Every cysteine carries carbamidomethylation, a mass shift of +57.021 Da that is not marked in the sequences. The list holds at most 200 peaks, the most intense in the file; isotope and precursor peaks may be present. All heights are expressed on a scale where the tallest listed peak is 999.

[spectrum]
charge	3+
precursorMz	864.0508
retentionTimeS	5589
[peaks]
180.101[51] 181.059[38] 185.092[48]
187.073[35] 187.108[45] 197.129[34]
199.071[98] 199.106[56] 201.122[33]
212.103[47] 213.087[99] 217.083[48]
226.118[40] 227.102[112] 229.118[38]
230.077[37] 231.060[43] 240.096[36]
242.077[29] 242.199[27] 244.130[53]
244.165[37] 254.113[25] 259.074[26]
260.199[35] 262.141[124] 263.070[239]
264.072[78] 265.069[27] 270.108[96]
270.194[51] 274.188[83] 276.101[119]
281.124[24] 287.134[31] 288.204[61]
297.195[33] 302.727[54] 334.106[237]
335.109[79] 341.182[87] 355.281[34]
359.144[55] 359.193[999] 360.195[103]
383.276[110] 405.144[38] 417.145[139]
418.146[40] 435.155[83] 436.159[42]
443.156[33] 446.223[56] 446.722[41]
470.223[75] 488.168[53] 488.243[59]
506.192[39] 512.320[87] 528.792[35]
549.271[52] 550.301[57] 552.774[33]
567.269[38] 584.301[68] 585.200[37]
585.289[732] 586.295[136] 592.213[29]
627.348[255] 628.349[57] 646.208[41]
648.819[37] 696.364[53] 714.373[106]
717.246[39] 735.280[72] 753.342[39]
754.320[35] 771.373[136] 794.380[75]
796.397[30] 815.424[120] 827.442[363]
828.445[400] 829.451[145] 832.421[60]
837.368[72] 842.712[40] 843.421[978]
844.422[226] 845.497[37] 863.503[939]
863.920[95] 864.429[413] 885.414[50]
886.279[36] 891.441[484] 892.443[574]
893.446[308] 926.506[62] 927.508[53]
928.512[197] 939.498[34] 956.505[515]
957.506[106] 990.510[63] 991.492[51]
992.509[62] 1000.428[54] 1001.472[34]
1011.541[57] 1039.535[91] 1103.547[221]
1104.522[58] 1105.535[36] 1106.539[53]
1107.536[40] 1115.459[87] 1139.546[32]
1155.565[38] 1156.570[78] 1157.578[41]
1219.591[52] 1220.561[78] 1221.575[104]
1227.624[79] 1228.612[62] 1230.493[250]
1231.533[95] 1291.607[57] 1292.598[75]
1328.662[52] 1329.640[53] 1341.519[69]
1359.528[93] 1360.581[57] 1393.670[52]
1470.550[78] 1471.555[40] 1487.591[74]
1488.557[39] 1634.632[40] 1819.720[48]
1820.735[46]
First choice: RIIEDSEIM[+15.9949]QEDDDNWPEPDK
Match confidence: very high, 99%
PTMs: oxidation on M9
Error: +5.0 ppm
Share of listed intensity explained: 46%
Cleavages seen: 18 of 20
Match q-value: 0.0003
Organism: Caenorhabditis elegans
Observed mass: 2589.131 Da
Residues whose order the peaks leave open: R1-I2, D20-K21
Matched peaks:
m/z 262.141: y2
m/z 359.193: y3
m/z 180.101: y3(2+)
m/z 488.243: y4
m/z 585.289: y5
m/z 771.373: y6
m/z 885.414: y7
m/z 1000.428: y8
m/z 1115.459: y9
m/z 1230.493: y10
m/z 1359.528: y11
m/z 1487.591: y12
m/z 1634.632: y13
m/z 270.194: b2
m/z 383.276: b3
m/z 512.320: b4
m/z 627.348: b5
m/z 714.373: b6
m/z 843.421: b7
m/z 956.505: b8
m/z 1103.547: b9
m/z 244.130: y2-18
m/z 341.182: y3-18
m/z 470.223: y4-18
m/z 567.269: y5-18
m/z 1341.519: y11-18
m/z 1470.550: y12-17
m/z 696.364: b6-18
m/z 242.199: a2
m/z 355.281: a3
m/z 815.424: a7
m/z 928.512: a8
m/z 842.712: p-64(3+)
m/z 185.092: internal PD-28
m/z 199.071: internal SE-18
m/z 199.106: internal PE-28
m/z 213.087: internal PD
m/z 217.083: internal SE
m/z 227.102: internal PE
m/z 230.077: internal DN
m/z 231.060: internal DD
m/z 276.101: internal M[+15.9949]Q
m/z 405.144: internal M[+15.9949]QE
m/z 360.195: y3 isotope
m/z 586.295: y5 isotope
m/z 628.349: b5 isotope
m/z 844.422: b7 isotope
m/z 957.506: b8 isotope
m/z 1471.555: y12-17 isotope
Probably mixed in: M[+15.9949]DATANDVPPM[+15.9949]FEVR [z=2] - b2 263.070, y2 274.188, b3 334.106, b4 435.155, b5 506.192, y4 550.301, y7 891.441, y8 990.510, y9 1105.535

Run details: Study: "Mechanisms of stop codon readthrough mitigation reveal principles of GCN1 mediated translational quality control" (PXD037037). Species in the dataset: Caenorhabditis elegans and Homo sapiens. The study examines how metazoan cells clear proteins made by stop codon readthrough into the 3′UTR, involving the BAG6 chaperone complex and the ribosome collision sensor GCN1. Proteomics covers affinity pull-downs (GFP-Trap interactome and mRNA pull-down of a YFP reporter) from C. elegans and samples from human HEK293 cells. The sample was digested using trypsin. Fragmentation: HCD; instrument: Q Exactive HF.